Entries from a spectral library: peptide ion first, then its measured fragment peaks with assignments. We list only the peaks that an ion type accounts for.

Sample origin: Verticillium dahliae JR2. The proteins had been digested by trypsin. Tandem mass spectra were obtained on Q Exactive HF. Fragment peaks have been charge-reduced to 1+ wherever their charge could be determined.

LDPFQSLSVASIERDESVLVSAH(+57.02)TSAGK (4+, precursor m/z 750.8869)
217.134 31 PF-28 internal
229.118 7 b2
245.129 18 PF internal
276.134 7 FQ internal
326.169 2 b3
329.173 3 y6(2+)
360.154 4 DPF internal
362.205 4 y4
373.187 22 PFQ internal
460.218 5 PFQS internal
463.251 8 y5
488.214 4 DPFQ internal
573.303 4 a5
601.299 4 b5
657.334 11 y6
728.367 9 y7
797.390 5 y8-18
815.400 32 y8
892.464 6 y25(3+)
914.470 27 y9
924.818 5 y26(3+)
928.486 3 y17(2+)
987.482 2 b18(2+)
1027.551 20 y10
1091.560 2 y21-18(2+)
1126.628 2 y11
1157.118 5 y22(2+)
1264.660 6 y24(2+)
1613.809 4 y15
1742.864 5 y16
1837.948 5 y17-18
1942.980 24 y18
1995.999 6 y19-18
2014.017 39 y19
2113.088 25 y20
2200.119 74 y21
2313.206 15 y22
2382.216 6 y23-18
2400.233 76 y23
2510.281 43 y24-18
2528.290 36 y24
2675.349 15 y25
2754.388 22 y26-18
2772.415 100 y26
2887.434 3 y27
Confidence: 90%

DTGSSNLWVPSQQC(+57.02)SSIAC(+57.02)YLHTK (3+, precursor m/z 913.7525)
189.087 3 a2
199.072 3 b2-18
202.082 2 SN internal
216.098 1 SQ internal
217.083 3 b2
228.134 1 NL internal
239.114 2 HT internal
248.160 4 y2
256.093 4 b3-18
295.141 4 PSQ-18 internal
300.170 2 LW internal
313.151 4 PSQ internal
315.166 2 SNL internal
343.123 1 b4-18
361.137 2 b4
367.210 2 y3-18
385.220 9 y3
414.213 4 NLW internal
430.155 2 b5-18
441.209 7 PSQQ internal
498.304 4 y4
501.243 2 SNLW internal
544.199 2 b6-18
545.188 2 b6-17
562.211 2 b6
657.283 3 b7-18
658.274 4 b7-17
661.371 4 y5
675.295 10 b7
798.373 2 y13(2+)
821.397 8 y6
843.366 2 b8-18
844.359 5 b8-17
861.378 5 b8
881.409 7 y15-18(2+)
892.434 17 y7
930.940 1 y16-18(2+)
931.423 2 y16-17(2+)
942.429 3 b9-18
943.419 4 b9-17
960.445 4 b9
1005.520 3 y8
1074.556 3 y9-18
1092.557 7 y9
1179.585 9 y10
1322.593 1 y11-17
1339.611 13 y11
1450.654 4 y12-17
1467.679 3 y12
1577.709 4 y13-18
1664.742 2 y14-18
1682.756 8 y14
1762.800 15 y15-17
1779.817 100 y15
1878.883 27 y16
2064.955 4 y17
Confidence: 99%